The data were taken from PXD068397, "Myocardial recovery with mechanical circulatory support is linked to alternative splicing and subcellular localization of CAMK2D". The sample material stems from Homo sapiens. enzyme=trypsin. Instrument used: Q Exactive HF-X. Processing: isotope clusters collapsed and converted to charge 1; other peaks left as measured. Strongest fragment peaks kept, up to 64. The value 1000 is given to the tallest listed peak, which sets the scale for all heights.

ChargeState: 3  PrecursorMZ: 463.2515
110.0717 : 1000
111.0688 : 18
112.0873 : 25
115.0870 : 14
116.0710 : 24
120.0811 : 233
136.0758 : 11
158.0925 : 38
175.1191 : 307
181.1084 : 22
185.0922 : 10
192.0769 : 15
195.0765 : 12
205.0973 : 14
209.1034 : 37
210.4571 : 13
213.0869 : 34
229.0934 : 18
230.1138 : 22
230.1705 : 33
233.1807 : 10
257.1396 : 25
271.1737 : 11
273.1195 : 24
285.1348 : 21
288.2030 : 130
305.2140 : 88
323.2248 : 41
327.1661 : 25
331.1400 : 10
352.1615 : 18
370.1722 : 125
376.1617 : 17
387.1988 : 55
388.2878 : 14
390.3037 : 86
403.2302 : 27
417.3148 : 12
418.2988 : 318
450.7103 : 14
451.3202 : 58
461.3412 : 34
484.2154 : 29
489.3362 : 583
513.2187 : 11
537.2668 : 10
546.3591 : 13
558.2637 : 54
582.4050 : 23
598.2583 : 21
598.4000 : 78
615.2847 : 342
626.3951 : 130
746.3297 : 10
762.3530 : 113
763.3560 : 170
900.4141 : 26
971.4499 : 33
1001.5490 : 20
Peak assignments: y1 = 175.12 | y3 = 387.20 | y5 = 558.26 | y6 = 615.28 | y7 = 762.35 | b1 = 418.30 | b2 = 489.34 | b3 = 626.40 | b7 = 1001.55 | y1-NH3 = 158.09 | y2-NH3 = 273.12 | y3-NH3 = 370.17 | y4-NH3 = 484.22 | y6-NH3 = 598.26 | a1 = 390.30 | a2 = 461.34 | a3 = 598.40 | AH-CO internal = 181.11 | PD-CO internal = 185.09 | FG internal = 205.10 | AH internal = 209.10 | PD internal = 213.09 | GGN internal = 229.09 | HF-CO internal = 257.14 | HF internal = 285.13 | FGGN internal = 376.16 | immonium H = 110.07 | immonium R-NH3 = 112.09 | immonium F = 120.08 | intact tag = 305.21
Best hit: (+304.21)-IAHFGGNPDR [confident, 99%]
Modified residues: a TMTpro tag on the N-terminus | Theoretical neutral mass: 1386.7329 Da | Precursor error: -0.2 ppm | Explained intensity: 82% | Bond coverage: 7 of 9 | Taxon: Homo sapiens | Stretches of unproven order: G6-N7, P8-D9